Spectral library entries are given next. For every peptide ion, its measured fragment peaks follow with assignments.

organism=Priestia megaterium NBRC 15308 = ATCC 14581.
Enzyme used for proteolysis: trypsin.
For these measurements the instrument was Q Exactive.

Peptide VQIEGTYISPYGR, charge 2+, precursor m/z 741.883
#1 mass=105.439, height=26
#2 mass=116.071, height=29
#3 mass=117.102, height=436
#4 mass=120.081, height=78
#5 mass=129.102, height=383
#6 mass=136.076, height=170 [imm(Y)]
#7 mass=149.045, height=141
#8 mass=152.071, height=29
#9 mass=155.675, height=28
#10 mass=157.097, height=46
#11 mass=158.092, height=49 [y1-NH3]
#12 mass=167.056, height=68
#13 mass=167.081, height=42
#14 mass=175.036, height=32
#15 mass=175.119, height=176 [y1]
#16 mass=183.111, height=33
#17 mass=194.081, height=139
#18 mass=196.142, height=28
#19 mass=197.128, height=36
#20 mass=199.180, height=44
#21 mass=211.107, height=425 [b2-NH3]
#22 mass=213.087, height=41
#23 mass=215.139, height=102 [internal IE-CO]
#24 mass=221.084, height=43
#25 mass=224.138, height=37
#26 mass=225.123, height=50 [internal IE-H2O]
#27 mass=228.134, height=1000 [b2]
#28 mass=232.140, height=32 [y2]
#29 mass=233.128, height=52
#30 mass=239.095, height=74
#31 mass=243.134, height=39 [internal IE]
#32 mass=249.157, height=26
#33 mass=270.108, height=37
#34 mass=281.049, height=228
#35 mass=299.061, height=830
#36 mass=326.172, height=27
#37 mass=326.966, height=29
#38 mass=341.016, height=30
#39 mass=341.217, height=82 [b3]
#40 mass=342.021, height=57
#41 mass=344.975, height=175
#42 mass=355.064, height=35
#43 mass=359.027, height=342
#44 mass=391.195, height=95
#45 mass=405.179, height=37
#46 mass=432.223, height=26
#47 mass=475.230, height=81 [y4-NH3]
#48 mass=492.256, height=314 [y4]
#49 mass=529.255, height=27
#50 mass=549.277, height=27
#51 mass=579.286, height=460 [y5]
#52 mass=690.332, height=46
#53 mass=692.370, height=231 [y6]
#54 mass=851.641, height=27
#55 mass=855.434, height=178 [y7]
#56 mass=916.511, height=68
#57 mass=956.480, height=76 [y8]
#58 mass=995.492, height=44 [y9-H2O]
#59 mass=1013.504, height=291 [y9]
#60 mass=1128.583, height=216
#61 mass=1142.542, height=294 [y10]
#62 mass=1144.528, height=27
#63 mass=1255.623, height=197 [y11]
#64 mass=1274.080, height=28
Conf.: almost certain, 99%

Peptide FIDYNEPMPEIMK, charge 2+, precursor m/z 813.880
#1 mass=120.081, height=1000 [imm(F)]
#2 mass=129.102, height=144 [y1-H2O]
#3 mass=130.086, height=59 [y1-NH3]
#4 mass=136.076, height=174 [imm(Y)]
#5 mass=147.112, height=83 [y1]
#6 mass=153.102, height=35
#7 mass=175.119, height=72
#8 mass=179.068, height=24
#9 mass=192.010, height=28
#10 mass=193.097, height=40
#11 mass=198.212, height=25
#12 mass=199.108, height=50 [internal EP-CO]
#13 mass=217.097, height=100
#14 mass=223.244, height=57
#15 mass=226.082, height=58 [internal NE-H2O]
#16 mass=227.102, height=400 [internal EP]
#17 mass=229.100, height=45 [internal PM]
#18 mass=233.165, height=766 [a2]
#19 mass=244.093, height=58 [internal NE]
#20 mass=251.103, height=154 [internal DY-CO]
#21 mass=261.159, height=108 [b2]
#22 mass=278.153, height=167 [y2]
#23 mass=279.098, height=59 [internal DY]
#24 mass=340.186, height=312 [internal PEI]
#25 mass=341.146, height=86 [internal NEP]
#26 mass=358.141, height=71 [internal EPM]
#27 mass=362.138, height=33
#28 mass=376.186, height=172 [b3]
#29 mass=391.237, height=123 [y3]
#30 mass=455.194, height=74 [internal EPMP]
#31 mass=471.227, height=90 [internal MPEI]
#32 mass=476.019, height=28
#33 mass=568.280, height=41 [internal PMPEI]
#34 mass=586.451, height=32
#35 mass=617.332, height=626 [y5]
#36 mass=628.341, height=58
#37 mass=845.420, height=237 [y7]
#38 mass=1176.860, height=37
#39 mass=1375.566, height=34
Conf.: almost certain, 99%

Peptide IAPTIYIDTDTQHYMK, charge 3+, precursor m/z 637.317
#1 mass=136.076, height=1000 [imm(Y)]
#2 mass=141.102, height=44
#3 mass=147.113, height=189 [y1]
#4 mass=157.133, height=466 [a2]
#5 mass=158.092, height=73
#6 mass=159.076, height=77
#7 mass=159.113, height=217
#8 mass=169.098, height=54
#9 mass=171.113, height=387
#10 mass=175.119, height=208
#11 mass=181.097, height=746
#12 mass=185.128, height=183 [b2]
#13 mass=187.071, height=69
#14 mass=187.108, height=68
#15 mass=187.144, height=353
#16 mass=197.128, height=60
#17 mass=199.072, height=58
#18 mass=199.108, height=407
#19 mass=215.138, height=214
#20 mass=217.082, height=100
#21 mass=217.133, height=42
#22 mass=249.160, height=833
#23 mass=273.134, height=73
#24 mass=277.154, height=498
#25 mass=289.161, height=41
#26 mass=294.181, height=401 [internal PTI-H2O]
#27 mass=301.130, height=196
#28 mass=312.192, height=204 [internal PTI]
#29 mass=344.160, height=44
#30 mass=367.171, height=74 [internal TQH]
#31 mass=378.203, height=88 [internal TIY]
#32 mass=392.184, height=116 [internal YID]
#33 mass=412.162, height=51
#34 mass=414.159, height=104
#35 mass=441.216, height=196 [y3]
#36 mass=447.263, height=169
#37 mass=450.180, height=60
#38 mass=457.244, height=64
#39 mass=475.255, height=129 [internal PTIY]
#40 mass=482.199, height=59 [internal DTQH]
#41 mass=512.234, height=64 [y8²⁺]
#42 mass=522.302, height=160
#43 mass=530.234, height=63 [internal TQHY]
#44 mass=569.743, height=104 [y9²⁺]
#45 mass=578.273, height=339 [y4]
#46 mass=617.275, height=60 [y10-H2O²⁺]
#47 mass=645.268, height=55
#48 mass=675.317, height=57
#49 mass=689.306, height=75 [y5-NH3]
#50 mass=698.274, height=104
#51 mass=706.336, height=60 [y5]
#52 mass=746.313, height=59
#53 mass=807.384, height=297 [y6]
#54 mass=811.357, height=41
#55 mass=861.332, height=135
#56 mass=922.409, height=112 [y7]
#57 mass=974.415, height=116
#58 mass=992.381, height=90
#59 mass=1023.457, height=246 [y8]
#60 mass=1120.484, height=71 [y9-H2O]
#61 mass=1121.472, height=53
#62 mass=1138.482, height=451 [y9]
#63 mass=1251.574, height=173 [y10]
#64 mass=1414.628, height=153 [y11]
Conf.: almost certain, 99%

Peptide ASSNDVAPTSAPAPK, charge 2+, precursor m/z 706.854
#1 mass=113.071, height=60
#2 mass=129.066, height=31
#3 mass=129.102, height=291 [y1-H2O]
#4 mass=130.086, height=94 [y1-NH3]
#5 mass=131.081, height=61 [a2]
#6 mass=141.066, height=116 [b2-H2O]
#7 mass=147.112, height=192 [y1]
#8 mass=156.078, height=34
#9 mass=157.062, height=53 [internal SS-H2O]
#10 mass=159.076, height=117 [b2]
#11 mass=171.113, height=65 [internal VA]
#12 mass=175.071, height=50 [internal SS]
#13 mass=181.096, height=33 [internal PT-H2O]
#14 mass=183.076, height=46
#15 mass=184.073, height=53 [internal SN-H2O]
#16 mass=185.055, height=34
#17 mass=199.108, height=54 [internal PT]
#18 mass=202.082, height=104 [internal SN]
#19 mass=215.102, height=61 [internal DV]
#20 mass=226.155, height=188 [y2-H2O]
#21 mass=228.097, height=43 [b3-H2O]
#22 mass=230.077, height=93 [internal ND]
#23 mass=244.092, height=40
#24 mass=244.165, height=722 [y2]
#25 mass=246.180, height=78
#26 mass=268.129, height=59
#27 mass=281.087, height=38
#28 mass=297.120, height=48
#29 mass=299.099, height=81 [internal SND-H2O]
#30 mass=300.081, height=62
#31 mass=315.128, height=85
#32 mass=317.108, height=248 [internal SND]
#33 mass=339.165, height=82
#34 mass=353.146, height=81
#35 mass=357.176, height=79 [internal APTS]
#36 mass=369.104, height=64
#37 mass=371.153, height=39
#38 mass=386.130, height=41
#39 mass=393.247, height=74
#40 mass=404.139, height=91 [internal SSND]
#41 mass=412.254, height=785 [y4]
#42 mass=417.175, height=37
#43 mass=428.214, height=32
#44 mass=430.156, height=55
#45 mass=440.137, height=100
#46 mass=452.178, height=34
#47 mass=457.165, height=82 [b5-H2O]
#48 mass=458.150, height=118 [b5-NH3]
#49 mass=462.196, height=76
#50 mass=483.289, height=92 [y5]
#51 mass=507.254, height=78
#52 mass=511.208, height=59
#53 mass=525.263, height=86 [internal PTSAPA]
#54 mass=529.216, height=56
#55 mass=539.211, height=77
#56 mass=570.325, height=114 [y6]
#57 mass=596.298, height=42
#58 mass=671.375, height=38 [y7]
#59 mass=750.409, height=46 [y8-H2O]
#60 mass=768.422, height=1000 [y8]
#61 mass=839.314, height=39
#62 mass=839.457, height=554 [y9]
#63 mass=938.525, height=82 [y10]
#64 mass=982.861, height=34
Conf.: almost certain, 99%